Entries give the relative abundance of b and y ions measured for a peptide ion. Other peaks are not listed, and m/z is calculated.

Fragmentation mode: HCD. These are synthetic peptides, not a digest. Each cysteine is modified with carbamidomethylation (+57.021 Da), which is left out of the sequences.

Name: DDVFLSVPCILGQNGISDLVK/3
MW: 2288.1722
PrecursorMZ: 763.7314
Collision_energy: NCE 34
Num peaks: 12
147.113 33 y1
231.061 34 b2
330.130 100 b3
359.265 14 y3
477.198 13 b4
561.324 30 y5
731.430 31 y7
757.406 21 y14++
845.473 33 y8
1030.553 85 y10
1143.637 48 y11
1513.804 18 y14

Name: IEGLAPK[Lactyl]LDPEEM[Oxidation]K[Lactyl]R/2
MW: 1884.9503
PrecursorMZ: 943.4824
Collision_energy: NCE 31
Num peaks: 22
175.119 47 y1
243.134 22 b2
300.155 76 b3
375.235 5 y2
413.239 9 b4
484.277 8 b5
581.329 3 b6
651.313 2 y4
701.848 76 y10++
737.366 8 y11++
781.445 1 b7
822.419 3 y13++
877.408 100 y6
894.529 3 b8
992.435 28 y7
1009.556 1 b9
1105.519 17 y8
1235.652 2 b11
1305.635 7 y9
1402.688 32 y10
1473.725 8 y11
1643.831 2 y13

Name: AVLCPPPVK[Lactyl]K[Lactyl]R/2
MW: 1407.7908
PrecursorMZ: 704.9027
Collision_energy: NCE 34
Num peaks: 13
171.113 20 b2
175.119 6 y1
284.197 16 b3
375.235 1 y2
386.240 6 y5++
434.766 28 y6++
483.293 35 y7++
575.351 2 y3
619.850 1 y9++
674.420 1 y4
771.472 16 y5
868.525 28 y6
965.578 100 y7

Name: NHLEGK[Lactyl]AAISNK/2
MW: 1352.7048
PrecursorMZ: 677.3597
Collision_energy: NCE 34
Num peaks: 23
147.113 10 y1
252.109 100 b2
261.156 20 y2
348.188 43 y3
365.193 34 b3
376.190 3 b6++
411.709 7 b7++
447.227 2 b8++
461.272 20 y4
494.236 14 b4
532.309 12 y5
551.257 6 b5
603.346 13 y6
620.338 13 y11++
751.373 15 b6
803.462 2 y7
822.410 21 b7
860.484 22 y8
893.448 27 b8
989.526 37 y9
1006.532 12 b9
1093.564 3 b10
1102.610 39 y10

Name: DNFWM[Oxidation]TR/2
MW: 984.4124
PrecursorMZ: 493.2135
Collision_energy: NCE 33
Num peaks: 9
175.119 28 y1
230.077 99 b2
276.167 34 y2
305.144 3 y4++
377.146 7 b3
378.679 5 y5++
423.202 100 y3
609.281 98 y4
756.350 40 y5

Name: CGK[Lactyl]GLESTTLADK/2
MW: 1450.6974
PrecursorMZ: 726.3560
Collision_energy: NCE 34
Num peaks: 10
147.113 100 y1
262.140 29 y2
333.177 56 y3
446.261 34 y4
475.197 96 b4
547.309 25 y5
735.388 36 y7
864.431 38 y8
977.515 28 y9
1034.536 74 y10

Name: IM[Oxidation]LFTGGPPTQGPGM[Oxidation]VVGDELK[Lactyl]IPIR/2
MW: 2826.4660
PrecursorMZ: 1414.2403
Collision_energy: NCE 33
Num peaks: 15
175.119 34 y1
261.127 28 b2
374.211 16 b3
385.256 100 y3
498.340 18 y4
698.456 11 y5
811.540 12 y6
940.583 20 y7
1046.559 40 y19++
1055.609 8 y8
1112.631 46 y9
1211.699 25 y10
1310.768 18 y11
1611.877 11 y14
1668.899 19 y15

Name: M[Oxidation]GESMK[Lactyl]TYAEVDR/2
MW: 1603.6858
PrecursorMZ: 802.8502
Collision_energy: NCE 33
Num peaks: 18
175.119 37 y1
205.064 45 b2
290.146 12 y2
334.107 34 b3
389.214 14 y3
421.139 11 b4
518.257 15 y4
552.179 3 b5
589.294 28 y5
752.295 2 b6
752.357 45 y6
853.343 3 b7
853.405 100 y7
1053.521 73 y8
1184.562 37 y9
1271.594 73 y10
1400.636 9 y11
1457.658 11 y12

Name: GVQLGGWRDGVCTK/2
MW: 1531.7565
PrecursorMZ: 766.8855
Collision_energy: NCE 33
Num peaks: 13
147.113 5 y1
157.097 22 b2
248.160 1 y2
285.156 100 b3
398.240 33 b4
455.261 2 b5
485.249 3 b9++
568.269 9 y10++
624.811 7 y11++
688.841 1 y12++
1135.531 88 y10
1248.615 37 y11
1376.674 2 y12

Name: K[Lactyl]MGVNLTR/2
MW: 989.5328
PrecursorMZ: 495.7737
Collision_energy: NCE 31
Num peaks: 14
175.119 13 y1
276.167 6 y2
332.164 9 b2
389.185 9 b3
389.251 4 y3
395.716 1 y7++
488.254 3 b4
503.294 16 y4
602.297 1 b5
602.362 6 y5
659.383 100 y6
715.381 1 b6
790.424 37 y7
816.428 1 b7